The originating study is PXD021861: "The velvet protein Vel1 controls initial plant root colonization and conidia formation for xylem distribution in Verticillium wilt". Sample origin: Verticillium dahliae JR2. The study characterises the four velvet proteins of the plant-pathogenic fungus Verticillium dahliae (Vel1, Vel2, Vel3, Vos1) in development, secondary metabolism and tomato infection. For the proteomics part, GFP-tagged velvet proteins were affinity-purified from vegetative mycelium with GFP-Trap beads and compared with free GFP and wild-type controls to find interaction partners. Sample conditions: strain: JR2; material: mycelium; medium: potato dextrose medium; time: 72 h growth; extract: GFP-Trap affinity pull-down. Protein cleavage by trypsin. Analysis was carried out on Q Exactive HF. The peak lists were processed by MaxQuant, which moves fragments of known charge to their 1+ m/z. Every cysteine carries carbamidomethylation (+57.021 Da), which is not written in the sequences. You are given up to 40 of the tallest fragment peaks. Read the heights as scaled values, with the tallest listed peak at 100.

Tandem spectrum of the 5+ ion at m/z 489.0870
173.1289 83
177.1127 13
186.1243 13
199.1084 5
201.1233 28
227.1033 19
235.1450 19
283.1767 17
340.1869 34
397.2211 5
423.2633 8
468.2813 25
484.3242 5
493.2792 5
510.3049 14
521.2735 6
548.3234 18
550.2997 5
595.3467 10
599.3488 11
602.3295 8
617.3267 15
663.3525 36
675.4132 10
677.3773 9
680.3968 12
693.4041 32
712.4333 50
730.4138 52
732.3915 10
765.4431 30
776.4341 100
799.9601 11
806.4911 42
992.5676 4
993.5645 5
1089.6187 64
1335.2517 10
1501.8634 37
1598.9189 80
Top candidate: YVKPELLPGKINPWIGRFSVK 90%
Calculated monoisotopic mass: 2440.3995 Da | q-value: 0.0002 | Order not shown by the fragments: Y1-E5, G9-I11, G16-K21
Ions assigned: 1598.92 y14, 1089.62 y9, 730.41 b6, 806.49 y7, 1501.86 y13, 340.19 int(PEL), 693.40 y6, 468.28 int(KPEL), 235.15 a2, 283.18 int(PGK), 617.33 b5, 510.30 int(PGKIN), 799.96 y14^2, 602.33 y10^2, 397.22 int(PWI), 993.56 y8 isotope, 992.57 y8